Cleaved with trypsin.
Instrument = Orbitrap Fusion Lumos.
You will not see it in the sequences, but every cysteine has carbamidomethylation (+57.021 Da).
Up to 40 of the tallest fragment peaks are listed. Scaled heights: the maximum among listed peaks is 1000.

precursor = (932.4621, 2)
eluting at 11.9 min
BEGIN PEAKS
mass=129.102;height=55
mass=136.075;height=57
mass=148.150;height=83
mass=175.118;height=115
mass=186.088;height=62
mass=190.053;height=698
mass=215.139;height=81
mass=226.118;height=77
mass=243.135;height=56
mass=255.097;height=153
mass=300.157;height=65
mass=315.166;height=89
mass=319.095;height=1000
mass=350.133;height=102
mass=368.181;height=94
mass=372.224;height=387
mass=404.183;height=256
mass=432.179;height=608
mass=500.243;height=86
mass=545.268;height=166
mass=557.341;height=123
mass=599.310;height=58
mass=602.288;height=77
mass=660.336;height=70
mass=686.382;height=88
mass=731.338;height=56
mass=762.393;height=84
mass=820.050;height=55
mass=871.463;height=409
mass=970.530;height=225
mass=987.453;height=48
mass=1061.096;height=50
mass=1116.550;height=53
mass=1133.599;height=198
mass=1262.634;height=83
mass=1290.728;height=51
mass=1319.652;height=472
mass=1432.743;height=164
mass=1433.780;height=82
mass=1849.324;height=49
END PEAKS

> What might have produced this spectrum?
[Acetyl]-M[Oxidation]ELLGEYVGQEGKPQK
Chance of being right: 99%

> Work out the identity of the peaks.
129.10 -> y1-H2O+, 136.08 -> imm. Y, 186.09 -> int(GQ), 190.05 -> b1+, 215.14 -> int(EL-CO), 226.12 -> int(PQ), 243.14 -> int(EL), 255.10 -> b2-CH4SO+, 300.16 -> int(LGE), 315.17 -> int(EGK), 319.10 -> b2+, 350.13 -> int(GEY), 368.18 -> b3-CH4SO+, 372.22 -> y3+, 404.18 -> a3+, 432.18 -> b3+, 545.27 -> b4+, 557.34 -> y5+, 602.29 -> b5+, 660.34 -> y12++, 686.38 -> y6+, 871.46 -> y8+, 970.53 -> y9+, 1133.60 -> y10+, 1262.63 -> y11+, 1319.65 -> y12+, 1432.74 -> y13+

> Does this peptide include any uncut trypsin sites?
None present.

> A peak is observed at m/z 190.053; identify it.
That's b1+ at m/z 190.053, in other words the first residue (M), charge 1+.

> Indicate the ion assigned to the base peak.
m/z 319.095 is due to b2+, that is, the first 2 residues (ME), charge 1+.

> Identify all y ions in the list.
y3, y5, y6, y8, y9, y10, y11, y12 and y13.